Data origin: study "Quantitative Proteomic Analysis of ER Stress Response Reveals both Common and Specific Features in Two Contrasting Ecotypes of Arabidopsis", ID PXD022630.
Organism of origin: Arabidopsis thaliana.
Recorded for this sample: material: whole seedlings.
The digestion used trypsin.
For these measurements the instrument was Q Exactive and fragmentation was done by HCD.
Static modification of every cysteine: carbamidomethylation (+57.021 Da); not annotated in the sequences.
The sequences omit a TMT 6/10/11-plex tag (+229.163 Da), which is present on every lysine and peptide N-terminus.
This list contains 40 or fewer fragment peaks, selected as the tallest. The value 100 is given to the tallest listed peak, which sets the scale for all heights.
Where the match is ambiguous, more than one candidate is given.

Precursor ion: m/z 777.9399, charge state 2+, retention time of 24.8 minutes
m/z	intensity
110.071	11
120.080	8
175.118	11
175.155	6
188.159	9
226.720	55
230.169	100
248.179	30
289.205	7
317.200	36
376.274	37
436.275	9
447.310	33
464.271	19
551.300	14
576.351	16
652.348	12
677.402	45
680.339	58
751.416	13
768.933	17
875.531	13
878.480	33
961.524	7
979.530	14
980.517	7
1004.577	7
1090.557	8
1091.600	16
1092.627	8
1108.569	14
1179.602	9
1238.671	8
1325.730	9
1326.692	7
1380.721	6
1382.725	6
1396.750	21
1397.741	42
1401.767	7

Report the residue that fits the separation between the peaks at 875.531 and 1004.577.
Gap of 129.046 observed, consistent with residue mass 129.043 for glutamate (E).

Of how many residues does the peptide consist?
It has 10 residues.

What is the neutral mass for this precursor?
1553.865 Da; that is (m/z − 1.00728) times 2.

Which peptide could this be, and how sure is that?
1. SFSEVVTEAK (0.99)

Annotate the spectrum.
376.274 = y1, 447.310 = y2, 576.351 = y3, 677.402 = y4, 875.531 = y6, 1004.577 = y7, 1091.600 = y8, 1238.671 = y9, 317.200 = b1, 464.271 = b2, 551.300 = b3, 680.339 = b4, 878.480 = b6, 979.530 = b7, 1108.569 = b8, 1179.602 = b9, 961.524 = b7-18, 1090.557 = b8-18, 289.205 = a1, 436.275 = a2, 652.348 = a4, 768.933 = parent-18^2, 120.080 = Imm-F, 230.169 = cleaved tag

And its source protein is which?
Bifunctional aspartokinase/homoserine dehydrogenase 2, chloroplastic (AKHSDH2, O81852), residues 746 to 755; the same sequence is also encoded elsewhere (other genes: 3).

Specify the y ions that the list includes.
y1, y2, y3, y4, y6, y7, y8 and y9.

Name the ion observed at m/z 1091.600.
That's y8 at m/z 1091.600, in other words the last 8 residues (SEVVTEAK), charge 1+.

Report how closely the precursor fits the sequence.
Compared with the calculated m/z (777.9426), the error amounts to -3.5 ppm.